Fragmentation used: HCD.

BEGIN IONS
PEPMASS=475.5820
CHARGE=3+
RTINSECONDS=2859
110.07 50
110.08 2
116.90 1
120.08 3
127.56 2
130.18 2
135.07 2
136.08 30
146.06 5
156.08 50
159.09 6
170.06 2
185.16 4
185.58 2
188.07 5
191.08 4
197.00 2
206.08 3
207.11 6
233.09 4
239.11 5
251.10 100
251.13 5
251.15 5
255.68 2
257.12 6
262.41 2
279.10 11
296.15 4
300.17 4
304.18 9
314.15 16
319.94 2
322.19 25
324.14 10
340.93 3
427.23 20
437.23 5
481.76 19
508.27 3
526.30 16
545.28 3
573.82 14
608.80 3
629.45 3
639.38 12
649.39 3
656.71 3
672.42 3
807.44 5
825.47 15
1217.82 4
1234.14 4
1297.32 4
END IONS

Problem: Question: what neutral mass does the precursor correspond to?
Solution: The neutral mass is 1423.724 Da, from (m/z − 1.00728) × 3.

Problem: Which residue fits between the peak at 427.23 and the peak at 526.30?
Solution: Delta = 99.07; match: valine (V) (residue mass 99.07).

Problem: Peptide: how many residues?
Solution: 12 residues in total.

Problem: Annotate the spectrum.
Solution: 251.10 = a2, 156.08 = y1, 110.07 = immonium H, 136.08 = immonium Y, 322.19 = internal ALH, 427.23 = y4, 481.76 = y8++, 526.30 = y5, 314.15 = y3, 825.47 = y7, 573.82 = y10++, 639.38 = y6, 279.10 = b2, 324.14 = internal HW, 257.12 = y2, 159.09 = immonium W, 251.15 = internal LH, 437.23 = internal LHW, 239.11 = y2-H2O, 807.44 = y7-H2O, 296.15 = internal HW-CO

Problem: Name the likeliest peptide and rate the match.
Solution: DYALHWLVLGTH (99%)

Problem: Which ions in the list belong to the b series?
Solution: b2.